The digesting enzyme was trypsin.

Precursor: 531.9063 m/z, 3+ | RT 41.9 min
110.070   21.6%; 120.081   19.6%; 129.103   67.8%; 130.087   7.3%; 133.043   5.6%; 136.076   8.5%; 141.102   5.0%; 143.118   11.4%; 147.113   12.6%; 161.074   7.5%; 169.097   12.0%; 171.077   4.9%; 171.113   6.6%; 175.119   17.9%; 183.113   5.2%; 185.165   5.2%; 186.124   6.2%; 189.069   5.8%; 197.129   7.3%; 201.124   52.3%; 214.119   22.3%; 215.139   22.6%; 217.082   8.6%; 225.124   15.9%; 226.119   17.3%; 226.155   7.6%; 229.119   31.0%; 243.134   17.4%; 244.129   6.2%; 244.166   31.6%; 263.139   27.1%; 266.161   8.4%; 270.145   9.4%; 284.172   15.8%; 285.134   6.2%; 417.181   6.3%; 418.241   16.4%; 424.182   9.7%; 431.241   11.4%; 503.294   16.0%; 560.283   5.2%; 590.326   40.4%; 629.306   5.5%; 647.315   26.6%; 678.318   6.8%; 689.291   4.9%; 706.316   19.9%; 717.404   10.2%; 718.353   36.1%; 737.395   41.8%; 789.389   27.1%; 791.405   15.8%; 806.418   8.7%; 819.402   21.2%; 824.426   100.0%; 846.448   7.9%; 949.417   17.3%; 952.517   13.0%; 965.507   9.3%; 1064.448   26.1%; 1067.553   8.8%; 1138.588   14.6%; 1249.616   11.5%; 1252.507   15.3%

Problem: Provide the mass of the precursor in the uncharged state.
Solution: Neutral mass = 3 × (m/z − 1.00728) = 1592.697 Da.

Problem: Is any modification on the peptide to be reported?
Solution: Yes. To be listed: carbamidomethylation on C7.

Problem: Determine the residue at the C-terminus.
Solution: Lysine, K.

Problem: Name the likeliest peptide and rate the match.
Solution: VEIGMDC(cam)AASEFHK
Chance of being right: 99%
Other contenders: none close

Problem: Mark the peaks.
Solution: imm(H) 110.070; imm(F) 120.081; y(1)-H2O 129.103; y(1)-NH3 130.087; imm(C(cam)) 133.043; y(1) 147.113; a(2) 201.124; b(2) 229.119; y(2)-H2O 266.161; y(2) 284.172; internal-IGMD 417.181; y(3) 431.241; y(4) 560.283; y(5)-H2O 629.306; y(5) 647.315; y(6) 718.353; y(7) 789.389; y(8) 949.417; y(9) 1064.448; y(11) 1252.507

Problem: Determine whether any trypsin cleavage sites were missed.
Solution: Missed cleavages: none.

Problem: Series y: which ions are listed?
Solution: y1, y2, y3, y4, y5, y6, y7, y8, y9 and y11.